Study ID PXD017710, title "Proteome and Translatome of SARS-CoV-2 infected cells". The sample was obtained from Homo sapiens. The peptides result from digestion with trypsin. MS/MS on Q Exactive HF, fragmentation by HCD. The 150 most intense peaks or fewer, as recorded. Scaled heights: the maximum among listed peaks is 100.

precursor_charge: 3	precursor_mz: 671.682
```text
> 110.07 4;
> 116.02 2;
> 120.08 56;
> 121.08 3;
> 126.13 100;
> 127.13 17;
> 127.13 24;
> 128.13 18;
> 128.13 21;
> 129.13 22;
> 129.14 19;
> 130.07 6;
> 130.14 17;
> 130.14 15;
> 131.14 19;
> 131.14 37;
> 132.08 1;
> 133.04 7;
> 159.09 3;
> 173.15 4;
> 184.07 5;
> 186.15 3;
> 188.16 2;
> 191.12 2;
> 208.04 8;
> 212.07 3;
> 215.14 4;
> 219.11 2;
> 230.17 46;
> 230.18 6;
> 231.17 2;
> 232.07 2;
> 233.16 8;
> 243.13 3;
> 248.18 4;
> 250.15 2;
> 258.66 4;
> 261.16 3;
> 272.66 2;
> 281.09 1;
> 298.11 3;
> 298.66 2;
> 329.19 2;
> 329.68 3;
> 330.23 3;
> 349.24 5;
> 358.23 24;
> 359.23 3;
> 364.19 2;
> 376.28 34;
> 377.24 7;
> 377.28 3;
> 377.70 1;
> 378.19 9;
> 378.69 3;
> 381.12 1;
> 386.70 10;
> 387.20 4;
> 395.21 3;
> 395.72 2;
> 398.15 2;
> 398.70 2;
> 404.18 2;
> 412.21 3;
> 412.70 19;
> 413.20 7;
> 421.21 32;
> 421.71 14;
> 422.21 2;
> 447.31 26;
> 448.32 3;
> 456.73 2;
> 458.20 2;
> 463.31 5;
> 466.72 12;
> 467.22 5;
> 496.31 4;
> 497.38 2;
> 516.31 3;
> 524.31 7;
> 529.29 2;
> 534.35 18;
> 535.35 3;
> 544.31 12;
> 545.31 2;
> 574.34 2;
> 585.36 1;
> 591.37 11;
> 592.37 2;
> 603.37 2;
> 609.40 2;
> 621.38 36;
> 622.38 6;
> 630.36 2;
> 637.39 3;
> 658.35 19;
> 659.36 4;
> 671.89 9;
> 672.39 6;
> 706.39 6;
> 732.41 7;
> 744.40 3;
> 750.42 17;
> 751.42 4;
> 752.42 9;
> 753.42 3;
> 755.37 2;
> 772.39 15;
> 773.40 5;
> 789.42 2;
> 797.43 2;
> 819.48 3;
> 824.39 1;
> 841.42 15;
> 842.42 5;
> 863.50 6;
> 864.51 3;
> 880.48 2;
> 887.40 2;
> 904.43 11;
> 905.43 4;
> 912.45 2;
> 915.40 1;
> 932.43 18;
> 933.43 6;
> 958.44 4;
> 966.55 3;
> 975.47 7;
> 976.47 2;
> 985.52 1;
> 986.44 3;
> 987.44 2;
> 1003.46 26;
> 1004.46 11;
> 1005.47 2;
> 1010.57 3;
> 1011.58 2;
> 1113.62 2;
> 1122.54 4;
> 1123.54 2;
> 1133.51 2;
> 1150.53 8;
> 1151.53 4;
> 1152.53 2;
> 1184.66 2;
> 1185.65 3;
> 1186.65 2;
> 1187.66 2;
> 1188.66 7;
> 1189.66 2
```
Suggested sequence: [+229.1629]-QWNNC[+57.0215]AFLESSAK[+229.1629]
Est. probability: 99%
Modified residues: a TMT 6/10/11-plex tag on the N-terminus, carbamidomethylation on C5 and a TMT 6/10/11-plex tag on K13
Formula: C83[13C]8H139N21[15N]2O26S
Theoretical neutral mass: 2012.0191 Da
Intensity explained: 70%
Bond coverage: 12 of 12
Neutral mass: 2012.024 Da
Residues the ladder does not order: none
Fragment ions: imm(F) = 120.08, imm(F)+i = 121.08, reporter = 126.13, reporter = 127.13, reporter = 127.13, reporter = 128.13, reporter = 128.13, reporter = 129.13, reporter = 129.14, reporter = 130.14, reporter = 130.14, reporter = 131.14, reporter = 131.14, imm(C(cam)) = 133.04, imm(W) = 159.09, int. AF-CO = 191.12, int. LE-CO = 215.14, int. AF = 219.11, intact tag = 230.17, intact tag+i = 231.17, int. C[+57.0215]A = 232.07, int. FL-CO = 233.16, int. LE = 243.13, int. FL = 261.16, a1 = 330.23, b1 = 358.23, b1+i = 359.23, y1 = 376.28, y1+i = 377.28, y2 = 447.31, y2+i = 448.32, a2 = 516.31, y3 = 534.35, y3+i = 535.35, b2 = 544.31, b2+i = 545.31, y4-H2O = 603.37, y4 = 621.38, y4+i = 622.38, a3 = 630.36, b3 = 658.35, b3+i = 659.36, y5-H2O = 732.41, a4 = 744.40, y5 = 750.42, y5+i = 751.42, b4-NH3 = 755.37, b4 = 772.39, b4+i = 773.40, y6 = 863.50, y6+i = 864.51, a5 = 904.43, a5+i = 905.43, b5-NH3 = 915.40, b5 = 932.43, b5+i = 933.43, a6 = 975.47, a6+i = 976.47, b6-NH3 = 986.44, b6-NH3+i = 987.44, b6 = 1003.46, b6+i = 1004.46, b6+2i = 1005.47, y7 = 1010.57, y7+i = 1011.58, a7 = 1122.54, a7+i = 1123.54, b7-NH3 = 1133.51, b7 = 1150.53, b7+i = 1151.53, b7+2i = 1152.53
Looks chimeric with: [+229.1629]-FFIDQSK[+229.1629]/2 at m/z 671.89, with y2 = 463.31, b2 = 524.31, y3 = 591.37, b3 = 637.39, y4 = 706.39, b4 = 752.42, y5 = 819.48, b5 = 880.48, y6 = 966.55